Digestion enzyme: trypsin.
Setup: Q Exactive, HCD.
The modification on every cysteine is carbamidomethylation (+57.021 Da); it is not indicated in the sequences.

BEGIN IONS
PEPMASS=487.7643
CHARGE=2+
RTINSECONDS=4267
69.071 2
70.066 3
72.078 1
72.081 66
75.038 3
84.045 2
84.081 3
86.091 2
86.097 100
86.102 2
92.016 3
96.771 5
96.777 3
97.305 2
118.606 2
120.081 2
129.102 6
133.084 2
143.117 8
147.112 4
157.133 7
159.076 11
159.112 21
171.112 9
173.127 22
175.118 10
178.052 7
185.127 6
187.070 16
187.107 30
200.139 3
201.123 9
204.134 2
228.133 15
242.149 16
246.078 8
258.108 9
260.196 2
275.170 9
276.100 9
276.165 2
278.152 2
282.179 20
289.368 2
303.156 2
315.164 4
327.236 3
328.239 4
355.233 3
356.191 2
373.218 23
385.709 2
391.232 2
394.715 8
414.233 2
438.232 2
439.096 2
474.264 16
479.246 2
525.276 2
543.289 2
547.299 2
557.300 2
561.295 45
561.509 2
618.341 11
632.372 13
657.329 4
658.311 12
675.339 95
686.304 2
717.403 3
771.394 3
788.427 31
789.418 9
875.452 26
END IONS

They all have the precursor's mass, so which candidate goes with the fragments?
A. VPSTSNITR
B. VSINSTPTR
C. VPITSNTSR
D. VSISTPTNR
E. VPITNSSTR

Result: B, VSINSTPTR. b and y ions matched to peaks: 4 for A, 12 for B, 3 for C, 7 for D and 4 for E.

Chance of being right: 99%
Peak annotations:
imm(P): 70.066
imm(V): 72.081
imm(L/I): 86.097
a2: 159.112
int. SI-CO: 173.127
y1: 175.118
b2: 187.107
int. IN-CO: 200.139
int. SI: 201.123
int. IN: 228.133
y2: 276.165
b3-H2O: 282.179
int. SIN: 315.164
y3-NH3: 356.191
y3: 373.218
y7-H2O 2+: 385.709
y7 2+: 394.715
b4: 414.233
y8 2+: 438.232
y4: 474.264
precursor-NH3 2+: 479.246
y5-H2O: 543.289
y5: 561.295
y6-H2O: 657.329
y6-NH3: 658.311
y6: 675.339
y7-NH3: 771.394
y7: 788.427
y8: 875.452